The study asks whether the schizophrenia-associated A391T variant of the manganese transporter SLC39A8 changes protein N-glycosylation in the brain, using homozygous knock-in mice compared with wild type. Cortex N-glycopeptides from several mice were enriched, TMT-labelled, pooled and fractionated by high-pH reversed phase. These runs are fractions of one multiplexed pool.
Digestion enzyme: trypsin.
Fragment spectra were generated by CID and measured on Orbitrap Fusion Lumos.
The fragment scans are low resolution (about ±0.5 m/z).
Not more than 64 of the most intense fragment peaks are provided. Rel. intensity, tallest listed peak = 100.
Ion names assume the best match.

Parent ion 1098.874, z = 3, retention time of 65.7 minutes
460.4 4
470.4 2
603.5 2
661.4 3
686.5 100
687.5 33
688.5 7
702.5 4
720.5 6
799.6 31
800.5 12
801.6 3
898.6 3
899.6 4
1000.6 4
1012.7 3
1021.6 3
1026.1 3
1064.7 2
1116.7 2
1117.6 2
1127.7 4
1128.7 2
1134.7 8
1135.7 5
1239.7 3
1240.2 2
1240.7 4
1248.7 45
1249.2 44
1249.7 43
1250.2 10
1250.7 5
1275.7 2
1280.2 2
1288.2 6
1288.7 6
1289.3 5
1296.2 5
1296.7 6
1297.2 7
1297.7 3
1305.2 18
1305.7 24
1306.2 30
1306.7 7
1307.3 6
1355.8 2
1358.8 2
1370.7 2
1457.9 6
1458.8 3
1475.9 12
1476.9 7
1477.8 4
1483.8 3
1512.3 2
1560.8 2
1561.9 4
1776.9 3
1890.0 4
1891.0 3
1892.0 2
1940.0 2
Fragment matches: 686.5 [y5]; 1248.7 [b24²⁺]; 687.5 [y5 isotope]; 799.6 [y6]; 1305.2 [b25²⁺]; 800.5 [y6 isotope]; 1475.9 [b15]; 1476.9 [b15 isotope]; 1288.2 [y23²⁺]; 720.5 [b7]; 1457.9 [b15-H2O]; 1296.2 [b25-H2O²⁺]; 702.5 [b7-H2O]; 1127.7 [y9]; 460.4 [y3]; 1240.7 [y10]; 898.6 [y7]; 1012.7 [y8]; 470.4 [b5]; 1117.6 [b11]; 1560.8 [b29²⁺]; 1940.0 [b19]; 1128.7 [y9 isotope]; 1275.7 [b13]; 1355.8 [y11]
Rank 1: LSAVVSYPNADSATVSYDVDLDNVLPEWVR
Match probability: 99%
Share of listed intensity explained: 53% | Neutral mass: 3293.600 Da | Residues whose order the peaks leave open: L1-V5, S6-Y7, P8-D11, S12-A13, T14-V15, S16-V19, P26-E27, W28-V29